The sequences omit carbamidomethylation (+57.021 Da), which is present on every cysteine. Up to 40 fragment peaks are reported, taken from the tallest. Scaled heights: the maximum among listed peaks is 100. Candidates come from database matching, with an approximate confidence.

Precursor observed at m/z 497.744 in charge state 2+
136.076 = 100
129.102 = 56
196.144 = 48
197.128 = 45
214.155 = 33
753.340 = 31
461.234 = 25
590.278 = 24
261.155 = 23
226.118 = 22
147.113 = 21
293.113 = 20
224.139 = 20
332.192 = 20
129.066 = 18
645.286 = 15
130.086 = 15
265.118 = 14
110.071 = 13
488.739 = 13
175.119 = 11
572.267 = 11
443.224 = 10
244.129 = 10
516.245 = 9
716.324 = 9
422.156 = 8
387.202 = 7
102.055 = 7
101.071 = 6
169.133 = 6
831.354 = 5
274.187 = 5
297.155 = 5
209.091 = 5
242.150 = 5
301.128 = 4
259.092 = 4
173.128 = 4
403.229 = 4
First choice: QIYEEANK - 0.99
PTMs: none
Molecular formula: C43H67N11O16
Calculated mass: 993.4767 Da
Intensity explained: 73%
Protein match: Crooked neck-like protein 1 (CRNKL1, Q9BZJ0)
Protein positions: 733-740
Annotation: 147.113 = y1, 261.155 = y2, 332.192 = y3, 461.234 = y4, 590.278 = y5, 753.340 = y6, 242.150 = b2, 129.102 = y1-H2O, 130.086 = y1-NH3, 244.129 = y2-NH3, 443.224 = y4-H2O, 572.267 = y5-H2O, 224.139 = b2-H2O, 387.202 = b3-H2O, 516.245 = b4-H2O, 645.286 = b5-H2O, 716.324 = b6-H2O, 831.354 = b7-NH3, 101.071 = a1, 214.155 = a2, 488.739 = precursor-H2O++, 259.092 = int EE, 265.118 = int YE-CO, 293.113 = int YE, 422.156 = int YEE, 102.055 = E immonium, 136.076 = Y immonium

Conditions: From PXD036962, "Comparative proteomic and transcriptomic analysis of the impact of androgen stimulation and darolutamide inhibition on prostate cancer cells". Sample source (organism): Homo sapiens. Digestion: trypsin. These are HCD spectra acquired on Q Exactive Plus.